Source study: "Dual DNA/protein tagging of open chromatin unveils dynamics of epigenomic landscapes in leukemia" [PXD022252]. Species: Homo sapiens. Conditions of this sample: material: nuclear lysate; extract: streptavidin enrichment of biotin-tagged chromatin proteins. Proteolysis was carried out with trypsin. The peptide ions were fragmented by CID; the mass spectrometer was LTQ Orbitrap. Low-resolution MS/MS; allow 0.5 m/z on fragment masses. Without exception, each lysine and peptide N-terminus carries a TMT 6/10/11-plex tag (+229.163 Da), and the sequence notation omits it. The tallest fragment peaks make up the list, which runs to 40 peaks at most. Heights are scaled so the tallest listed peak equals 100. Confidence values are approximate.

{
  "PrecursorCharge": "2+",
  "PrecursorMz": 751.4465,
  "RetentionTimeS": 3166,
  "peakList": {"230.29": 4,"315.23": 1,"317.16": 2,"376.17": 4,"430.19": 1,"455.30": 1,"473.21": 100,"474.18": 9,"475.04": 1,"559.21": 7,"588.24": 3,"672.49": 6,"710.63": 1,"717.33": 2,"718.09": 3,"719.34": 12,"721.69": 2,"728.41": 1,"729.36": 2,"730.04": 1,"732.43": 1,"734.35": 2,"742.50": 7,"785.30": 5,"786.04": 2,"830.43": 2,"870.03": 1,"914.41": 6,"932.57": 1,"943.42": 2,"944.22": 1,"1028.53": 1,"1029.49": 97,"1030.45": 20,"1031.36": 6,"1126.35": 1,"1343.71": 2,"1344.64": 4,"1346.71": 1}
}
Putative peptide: SLELLEDPK, almost certain
Chemical formula: C62[13C]8H118N12[15N]2O21 | Monoisotopic mass: 1500.8805 Da | Matched intensity: 83% | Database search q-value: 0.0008 | Protein: Nuclear protein localization protein 4 homolog (NPLOC4, Q8TAT6) | Neutral mass: 1500.878 Da | Specificity: one end was not made by the enzyme | Residues the ladder does not order: S1-L2
Ion assignments: 376.17 = y1 | 430.19 = b2 | 473.21 = y2 | 474.18 = y2 M+1 | 559.21 = b3 | 588.24 = y3 | 672.49 = b4 | 742.50 = parent-H2O++ | 785.30 = b5 | 830.43 = y5 | 914.41 = b6 | 943.42 = y6 | 1029.49 = b7 | 1030.45 = b7 M+1